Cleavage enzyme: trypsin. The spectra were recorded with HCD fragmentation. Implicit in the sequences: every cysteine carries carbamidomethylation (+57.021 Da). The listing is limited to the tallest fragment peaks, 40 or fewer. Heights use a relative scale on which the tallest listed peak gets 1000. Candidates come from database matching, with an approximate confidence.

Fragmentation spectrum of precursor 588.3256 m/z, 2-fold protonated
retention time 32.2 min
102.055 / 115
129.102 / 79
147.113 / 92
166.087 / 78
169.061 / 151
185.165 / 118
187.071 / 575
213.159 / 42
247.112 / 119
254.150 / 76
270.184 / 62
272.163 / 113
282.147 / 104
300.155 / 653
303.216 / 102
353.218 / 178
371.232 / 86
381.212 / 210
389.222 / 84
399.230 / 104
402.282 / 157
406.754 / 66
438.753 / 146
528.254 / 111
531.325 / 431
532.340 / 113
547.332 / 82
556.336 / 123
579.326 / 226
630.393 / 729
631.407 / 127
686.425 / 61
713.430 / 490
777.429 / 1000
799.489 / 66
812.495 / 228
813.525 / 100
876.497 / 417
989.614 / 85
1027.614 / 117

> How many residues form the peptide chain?
The peptide is 10 residues long.

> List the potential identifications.
EGLVM[Oxidation]VEVRK (confident, 99%)

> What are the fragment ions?
777.429 is y6; 630.393 is y5; 300.155 is b3; 187.071 is b2; 713.430 is y6-CH4SO; 531.325 is y4; 876.497 is y7; 812.495 is y7-CH4SO; 579.326 is p-H2O++; 381.212 is b4-H2O; 402.282 is y3; 169.061 is b2-H2O; 438.753 is y7++; 247.112 is internal VM[Oxidation]; 185.165 is internal LV-CO; 102.055 is a1; 272.163 is a3; 528.254 is b5-H2O; 282.147 is b3-H2O; 303.216 is y2; 147.113 is y1; 389.222 is y6++; 129.102 is y1-H2O; 406.754 is y7-CH4SO++; 270.184 is internal GLV; 213.159 is internal LV

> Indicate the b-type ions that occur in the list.
b2 and b3.

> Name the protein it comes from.
Staphylococcal nuclease domain-containing protein 1 (SND1, Q7KZF4), residues 858 to 867.

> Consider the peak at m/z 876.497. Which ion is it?
The signal at m/z 876.497 is annotated y7: the last 7 residues (VMVEVRK), charge 1+.

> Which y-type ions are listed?
y1, y2, y3, y4, y5, y6 and y7.